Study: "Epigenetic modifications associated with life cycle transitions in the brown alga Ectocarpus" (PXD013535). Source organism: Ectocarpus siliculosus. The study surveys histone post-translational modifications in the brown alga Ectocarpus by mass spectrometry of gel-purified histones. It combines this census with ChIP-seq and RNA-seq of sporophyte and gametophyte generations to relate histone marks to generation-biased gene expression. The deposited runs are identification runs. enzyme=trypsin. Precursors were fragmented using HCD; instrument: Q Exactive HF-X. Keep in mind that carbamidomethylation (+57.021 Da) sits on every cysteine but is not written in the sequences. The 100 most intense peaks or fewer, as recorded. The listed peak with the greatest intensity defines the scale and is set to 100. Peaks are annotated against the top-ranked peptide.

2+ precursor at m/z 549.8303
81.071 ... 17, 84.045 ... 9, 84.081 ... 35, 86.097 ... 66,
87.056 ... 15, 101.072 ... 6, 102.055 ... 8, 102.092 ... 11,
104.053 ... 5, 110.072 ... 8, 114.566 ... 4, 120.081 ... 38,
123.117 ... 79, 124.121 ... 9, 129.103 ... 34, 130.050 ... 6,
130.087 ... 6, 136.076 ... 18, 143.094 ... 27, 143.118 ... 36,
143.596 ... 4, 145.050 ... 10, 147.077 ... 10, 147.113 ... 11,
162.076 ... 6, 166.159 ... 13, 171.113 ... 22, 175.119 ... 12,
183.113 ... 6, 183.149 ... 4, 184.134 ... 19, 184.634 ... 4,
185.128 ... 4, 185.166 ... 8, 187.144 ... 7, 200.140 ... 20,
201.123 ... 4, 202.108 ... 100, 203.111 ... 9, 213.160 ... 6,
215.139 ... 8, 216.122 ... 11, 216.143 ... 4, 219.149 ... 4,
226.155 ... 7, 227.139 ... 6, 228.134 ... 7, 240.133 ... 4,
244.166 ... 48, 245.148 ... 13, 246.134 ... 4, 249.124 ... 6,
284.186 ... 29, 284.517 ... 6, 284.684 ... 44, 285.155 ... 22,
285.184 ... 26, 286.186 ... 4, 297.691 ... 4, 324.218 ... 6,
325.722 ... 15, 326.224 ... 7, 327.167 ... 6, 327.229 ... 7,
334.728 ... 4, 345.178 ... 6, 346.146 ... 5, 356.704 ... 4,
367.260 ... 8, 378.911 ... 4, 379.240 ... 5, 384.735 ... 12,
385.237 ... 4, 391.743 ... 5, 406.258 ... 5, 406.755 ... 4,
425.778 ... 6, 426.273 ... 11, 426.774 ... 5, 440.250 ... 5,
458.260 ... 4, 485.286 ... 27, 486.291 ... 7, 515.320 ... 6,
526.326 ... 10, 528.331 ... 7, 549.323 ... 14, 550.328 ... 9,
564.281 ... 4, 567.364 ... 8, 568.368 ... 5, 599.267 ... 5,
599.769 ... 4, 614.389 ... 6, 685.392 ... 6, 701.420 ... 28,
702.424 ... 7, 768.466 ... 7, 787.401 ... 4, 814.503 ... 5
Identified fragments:
| m/z | ion |
|---|---|
| 84.081 | immonium K-NH3 |
| 86.097 | immonium L/I |
| 87.056 | immonium N |
| 129.103 | y1-H2O |
| 130.087 | y1-NH3 |
| 143.118 | a2 |
| 147.113 | y1 |
| 171.113 | b2 |
| 226.155 | y2-H2O |
| 227.139 | y2-NH3 |
| 244.166 | y2 |
| 285.155 | b3 |
| 345.178 | internal-SVTG |
| 515.320 | y5 |
| 614.389 | y6 |
| 685.392 | b7 |
| 701.420 | y7 |
| 702.424 | y7 iso1 |
| 814.503 | y8 |
Sequence: GLNISVTGIPK
Estimated confidence: confident
Also possible: none
Modifications: none; Chemical formula: C49H87N13O15; Error: +1.4 ppm; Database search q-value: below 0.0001; From protein: Pyrophosphate-dependent phosphofructose kinase (Esi_0216_0030, D7FRM0); Protein positions: 239-249; Species: Ectocarpus siliculosus; Order not fixed by the main ion series: G1-L2, G8-I9